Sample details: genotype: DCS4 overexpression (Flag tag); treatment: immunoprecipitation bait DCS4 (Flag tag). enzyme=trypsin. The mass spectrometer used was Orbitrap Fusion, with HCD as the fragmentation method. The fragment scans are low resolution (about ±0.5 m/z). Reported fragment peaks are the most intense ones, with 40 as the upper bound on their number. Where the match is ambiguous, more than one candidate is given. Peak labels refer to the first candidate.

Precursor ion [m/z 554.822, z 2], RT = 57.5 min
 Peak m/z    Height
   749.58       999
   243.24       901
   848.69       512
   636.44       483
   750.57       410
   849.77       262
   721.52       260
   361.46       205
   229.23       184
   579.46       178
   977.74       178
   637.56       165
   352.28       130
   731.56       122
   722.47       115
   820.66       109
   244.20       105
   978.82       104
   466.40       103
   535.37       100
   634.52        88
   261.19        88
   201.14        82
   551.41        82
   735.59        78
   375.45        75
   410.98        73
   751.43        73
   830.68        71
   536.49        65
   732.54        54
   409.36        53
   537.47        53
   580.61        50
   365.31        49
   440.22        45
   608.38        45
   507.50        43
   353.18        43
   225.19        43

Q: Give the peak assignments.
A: 261.19 y2 | 352.28 b3 | 409.36 b4 | 466.40 b5 | 579.46 b6 | 636.44 b7 | 749.58 b8 | 375.45 b8^2 | 848.69 b9 | 977.74 b10 | 243.24 y2-H2O | 731.56 b8-H2O | 830.68 b9-H2O | 608.38 a7 | 721.52 a8 | 820.66 a9 | 353.18 b3+i | 580.61 b6+i | 637.56 b7+i | 750.57 b8+i | 849.77 b9+i | 978.82 b10+i

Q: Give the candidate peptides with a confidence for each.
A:
  TIHGGIGLVEL: very strong, 99%

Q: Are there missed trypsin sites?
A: Count: 0.

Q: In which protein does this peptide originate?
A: ATP-dependent RNA helicase DEAH11, chloroplastic (At4g01020, P0CE10), residues 1763 to 1773; the same sequence is also encoded elsewhere (other genes: 2).